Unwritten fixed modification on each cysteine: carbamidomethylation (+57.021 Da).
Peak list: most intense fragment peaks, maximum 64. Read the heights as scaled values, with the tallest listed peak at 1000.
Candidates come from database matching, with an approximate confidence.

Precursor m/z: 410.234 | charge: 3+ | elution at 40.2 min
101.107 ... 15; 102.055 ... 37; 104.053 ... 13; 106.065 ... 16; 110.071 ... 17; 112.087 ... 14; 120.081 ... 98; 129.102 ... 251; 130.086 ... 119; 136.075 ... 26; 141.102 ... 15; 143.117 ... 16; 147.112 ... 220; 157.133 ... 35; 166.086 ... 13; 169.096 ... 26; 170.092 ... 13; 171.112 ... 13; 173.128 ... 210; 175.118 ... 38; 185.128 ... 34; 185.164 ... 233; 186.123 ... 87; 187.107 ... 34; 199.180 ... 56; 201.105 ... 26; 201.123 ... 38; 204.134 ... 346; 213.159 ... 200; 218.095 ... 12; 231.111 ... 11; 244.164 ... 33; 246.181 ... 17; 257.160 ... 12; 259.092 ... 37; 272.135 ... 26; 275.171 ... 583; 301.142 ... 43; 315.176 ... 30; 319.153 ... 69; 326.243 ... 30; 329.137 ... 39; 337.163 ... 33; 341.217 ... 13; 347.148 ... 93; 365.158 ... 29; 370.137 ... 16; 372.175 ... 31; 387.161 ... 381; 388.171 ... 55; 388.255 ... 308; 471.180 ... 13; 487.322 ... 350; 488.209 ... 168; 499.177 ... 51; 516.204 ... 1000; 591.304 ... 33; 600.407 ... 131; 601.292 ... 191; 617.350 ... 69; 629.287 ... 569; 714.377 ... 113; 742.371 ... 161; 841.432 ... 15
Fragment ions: 101.11 = imm(K) | 102.06 = imm(E) | 112.09 = imm(R-17) | 129.10 = y1-18 | 130.09 = y1-17 | 147.11 = y1 | 157.13 = int(IA-28) | 185.13 = int(IA) | 185.16 = int(IV-28) | 186.12 = y2-18 | 187.11 = y2-17 | 204.13 = y2 | 213.16 = int(IV) | 244.16 = y5^2 | 257.16 = y3-18 | 272.14 = b2 | 275.17 = y3 | 326.24 = int(IIV) | 341.22 = int(VIAG) | 370.14 = b3-17 | 387.16 = b3 | 388.26 = y4 | 487.32 = y5 | 488.21 = a4 | 499.18 = b4-17 | 516.20 = b4 | 600.41 = y6 | 601.29 = a5 | 629.29 = b5 | 714.38 = a6 | 742.37 = b6 | 841.43 = b7
Peptide call: RDDEIIVIAGK
Assignment confidence: 0.99
Modified residues: none; Theoretical neutral mass: 1227.6823 Da; Explained intensity: 82%; Bond coverage: 9 of 10; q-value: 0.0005; Neutral mass: 1227.680 Da

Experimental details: Proteolytic enzyme: trypsin. The spectra were recorded on Q Exactive.